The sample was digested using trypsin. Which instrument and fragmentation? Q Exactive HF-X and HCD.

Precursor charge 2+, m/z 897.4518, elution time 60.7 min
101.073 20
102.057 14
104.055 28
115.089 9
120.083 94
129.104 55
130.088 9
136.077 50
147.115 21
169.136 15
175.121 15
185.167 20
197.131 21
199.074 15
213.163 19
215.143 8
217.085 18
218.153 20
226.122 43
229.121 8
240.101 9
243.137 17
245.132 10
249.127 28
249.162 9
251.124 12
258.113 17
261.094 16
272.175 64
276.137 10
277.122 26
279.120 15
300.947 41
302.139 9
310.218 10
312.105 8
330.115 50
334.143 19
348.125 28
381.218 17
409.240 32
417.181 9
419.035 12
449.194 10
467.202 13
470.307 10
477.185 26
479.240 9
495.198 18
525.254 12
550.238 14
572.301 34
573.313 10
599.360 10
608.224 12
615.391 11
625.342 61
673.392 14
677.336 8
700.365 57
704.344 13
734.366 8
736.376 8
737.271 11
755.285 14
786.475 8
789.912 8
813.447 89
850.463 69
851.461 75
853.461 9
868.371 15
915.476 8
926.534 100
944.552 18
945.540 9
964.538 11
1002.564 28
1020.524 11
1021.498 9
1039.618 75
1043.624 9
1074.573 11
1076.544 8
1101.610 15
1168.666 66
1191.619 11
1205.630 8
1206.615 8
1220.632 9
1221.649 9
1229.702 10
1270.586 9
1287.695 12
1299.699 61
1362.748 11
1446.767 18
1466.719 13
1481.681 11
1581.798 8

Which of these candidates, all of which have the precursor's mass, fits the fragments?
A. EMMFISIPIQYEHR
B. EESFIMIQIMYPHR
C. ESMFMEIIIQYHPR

Candidate C.

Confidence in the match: 0.99
What each peak is:
| m/z | ion |
|---|---|
| 926.534 | y7 |
| 120.083 | immonium F |
| 813.447 | y6 |
| 1039.618 | y8 |
| 1168.666 | y9 |
| 272.175 | y2 |
| 1299.699 | y10 |
| 700.365 | y5 |
| 136.077 | immonium Y |
| 330.115 | b3-18 |
| 572.301 | y4 |
| 409.240 | y3 |
| 348.125 | b3 |
| 104.055 | immonium M |
| 477.185 | b4-18 |
| 101.073 | immonium Q |
| 495.198 | b4 |
| 1446.767 | y11 |
| 217.085 | b2 |
| 243.137 | int EI |
| 261.094 | int ME |
| 868.371 | b7 |
| 199.074 | b2-18 |
| 175.121 | y1 |
| 279.120 | int MF |
| 755.285 | b6 |
| 102.057 | a1 |
| 467.202 | a4 |
| 251.124 | int MF-28 |
| 608.224 | b5-18 |
| 737.271 | b6-18 |
| 215.143 | int EI-28 |